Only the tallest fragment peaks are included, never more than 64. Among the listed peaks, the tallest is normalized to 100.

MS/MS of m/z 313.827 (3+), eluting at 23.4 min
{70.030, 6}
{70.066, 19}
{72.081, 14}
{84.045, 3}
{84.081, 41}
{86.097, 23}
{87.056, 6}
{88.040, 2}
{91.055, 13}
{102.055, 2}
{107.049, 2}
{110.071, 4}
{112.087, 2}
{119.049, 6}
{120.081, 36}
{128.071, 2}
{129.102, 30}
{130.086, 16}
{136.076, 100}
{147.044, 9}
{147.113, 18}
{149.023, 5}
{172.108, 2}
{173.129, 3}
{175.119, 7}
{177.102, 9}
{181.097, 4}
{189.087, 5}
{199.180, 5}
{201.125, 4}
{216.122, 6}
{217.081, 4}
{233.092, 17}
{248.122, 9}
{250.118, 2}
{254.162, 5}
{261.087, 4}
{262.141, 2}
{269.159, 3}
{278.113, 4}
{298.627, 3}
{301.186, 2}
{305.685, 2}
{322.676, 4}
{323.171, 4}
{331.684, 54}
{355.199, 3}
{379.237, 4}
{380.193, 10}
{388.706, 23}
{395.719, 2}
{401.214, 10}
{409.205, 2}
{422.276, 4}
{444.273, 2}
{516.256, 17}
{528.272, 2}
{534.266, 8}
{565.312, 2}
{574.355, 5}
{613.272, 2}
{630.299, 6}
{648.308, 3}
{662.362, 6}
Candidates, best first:
1. YNPRFDK (confident, 99%)
Modified residues: none; Explained intensity: 64%; Bonds covered: 6 of 6; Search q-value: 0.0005; Taxon: Homo sapiens; Measured neutral mass: 938.459 Da; Residues the ladder does not order: none
Interpreted peaks:
y1 147.113
y2 262.141
y3 409.205
y4 565.312
y5 662.362
y5^2+ 331.684
y6^2+ 388.706
b2 278.113
y1-H2O 129.102
y1-NH3 130.086
y5-H2O^2+ 322.676
y5-NH3^2+ 323.171
y6-NH3^2+ 380.193
b2-NH3 261.087
a2 250.118
PR internal 254.162
PRFD internal 516.256
immonium P 70.066
immonium K-NH3 84.081
immonium N 87.056
immonium D 88.040
immonium R-NH3 112.087
immonium F 120.081
immonium Y 136.076

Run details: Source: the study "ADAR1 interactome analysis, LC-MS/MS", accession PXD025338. The material is from Homo sapiens. The study examines how the E3 ubiquitin ligase SMURF2 regulates the RNA editing enzyme ADAR1p110 and its protein-protein interactions. Tagged ADAR1p110 or MYC-tagged proteins were immunoprecipitated from transduced HEK-293T cells and the co-purified proteins were identified by LC-MS/MS. Protease: trypsin. Fragmentation by HCD; spectra measured on Q Exactive.